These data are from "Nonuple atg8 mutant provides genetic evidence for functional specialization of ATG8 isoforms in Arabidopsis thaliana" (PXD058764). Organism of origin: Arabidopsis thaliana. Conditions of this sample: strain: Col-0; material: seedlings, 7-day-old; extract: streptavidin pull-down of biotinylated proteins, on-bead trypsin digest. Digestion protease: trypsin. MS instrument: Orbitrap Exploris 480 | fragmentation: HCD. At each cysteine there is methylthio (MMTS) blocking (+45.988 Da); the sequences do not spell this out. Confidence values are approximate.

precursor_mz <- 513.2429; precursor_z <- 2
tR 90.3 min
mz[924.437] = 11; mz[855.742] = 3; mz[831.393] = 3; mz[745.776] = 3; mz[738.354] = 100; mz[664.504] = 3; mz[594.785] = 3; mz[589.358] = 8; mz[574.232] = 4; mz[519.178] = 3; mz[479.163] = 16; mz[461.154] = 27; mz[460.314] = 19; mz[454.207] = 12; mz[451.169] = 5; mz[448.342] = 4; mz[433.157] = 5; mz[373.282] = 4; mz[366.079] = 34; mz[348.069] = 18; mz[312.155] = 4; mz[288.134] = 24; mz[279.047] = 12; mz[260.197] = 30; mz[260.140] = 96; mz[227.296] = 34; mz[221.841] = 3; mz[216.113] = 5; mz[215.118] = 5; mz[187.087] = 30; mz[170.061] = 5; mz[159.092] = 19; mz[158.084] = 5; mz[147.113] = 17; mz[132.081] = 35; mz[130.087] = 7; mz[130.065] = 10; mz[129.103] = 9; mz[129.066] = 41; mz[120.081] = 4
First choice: TWCESILK
Est. probability: 0.99
Modifications: only the fixed ones
Formula: C45H72N10O13S2
Error: -0.9 ppm
Matched intensity: 64%
Backbone bonds with an ion: 7 of 7
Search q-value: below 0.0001
Residues whose order the peaks leave open: none
Peak labels:
mz[924.437] = 11 y7; mz[855.742] = 3 unassigned; mz[831.393] = 3 unassigned; mz[745.776] = 3 unassigned; mz[738.354] = 100 y6; mz[664.504] = 3 unassigned; mz[594.785] = 3 unassigned; mz[589.358] = 8 y5; mz[574.232] = 4 unassigned; mz[519.178] = 3 unassigned; mz[479.163] = 16 CESI internal; mz[461.154] = 27 unassigned; mz[460.314] = 19 y4; mz[454.207] = 12 y7-NH3++; mz[451.169] = 5 unassigned; mz[448.342] = 4 unassigned; mz[433.157] = 5 unassigned; mz[373.282] = 4 y3; mz[366.079] = 34 CES internal; mz[348.069] = 18 CES-H2O internal; mz[312.155] = 4 unassigned; mz[288.134] = 24 b2; mz[279.047] = 12 CE internal; mz[260.197] = 30 y2; mz[260.140] = 96 a2; mz[227.296] = 34 unassigned; mz[221.841] = 3 unassigned; mz[216.113] = 5 unassigned; mz[215.118] = 5 unassigned; mz[187.087] = 30 unassigned; mz[170.061] = 5 unassigned; mz[159.092] = 19 imm W; mz[158.084] = 5 unassigned; mz[147.113] = 17 y1; mz[132.081] = 35 unassigned; mz[130.087] = 7 y1-NH3; mz[130.065] = 10 unassigned; mz[129.103] = 9 y1-H2O; mz[129.066] = 41 unassigned; mz[120.081] = 4 unassigned